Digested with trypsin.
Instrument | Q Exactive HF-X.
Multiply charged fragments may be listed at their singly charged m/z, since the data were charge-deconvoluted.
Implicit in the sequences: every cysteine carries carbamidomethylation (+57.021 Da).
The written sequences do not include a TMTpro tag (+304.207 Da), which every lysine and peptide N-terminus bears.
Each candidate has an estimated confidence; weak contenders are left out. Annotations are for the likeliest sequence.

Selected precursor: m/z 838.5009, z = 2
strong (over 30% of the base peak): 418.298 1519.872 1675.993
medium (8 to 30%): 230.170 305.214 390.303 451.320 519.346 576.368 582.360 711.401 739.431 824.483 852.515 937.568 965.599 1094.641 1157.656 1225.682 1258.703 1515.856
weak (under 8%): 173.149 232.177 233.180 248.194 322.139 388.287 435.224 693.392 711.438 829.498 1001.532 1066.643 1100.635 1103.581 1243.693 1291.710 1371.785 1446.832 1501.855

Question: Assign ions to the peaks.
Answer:
intact tag 305.214
int. TGY 322.139
a1 390.303
b1 418.298
int. TGYL 435.224
y1 451.320
b2 519.346
b3 576.368
y2 582.360
y3-H2O 693.392
y3 711.401
a4 711.438
b4 739.431
y4 824.483
p-H2O^2 829.498
b5 852.515
y5 937.568
b6 965.599
a7 1066.643
b7 1094.641
y6 1100.635
y7 1157.656
b8 1225.682
y8 1258.703
p 1675.993

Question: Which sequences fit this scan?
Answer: ITGYLLEMK (99%)

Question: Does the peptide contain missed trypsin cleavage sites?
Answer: It has none.

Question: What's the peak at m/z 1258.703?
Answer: The ion y8 gives the peak at m/z 1258.703; it corresponds to the last 8 residues (TGYLLEMK), charge 1+.

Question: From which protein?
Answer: Titin (TTN, A0A9F5I8Y1), residues 27870 to 27878.

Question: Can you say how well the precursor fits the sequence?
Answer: Computed m/z 838.5011, giving -0.2 ppm error.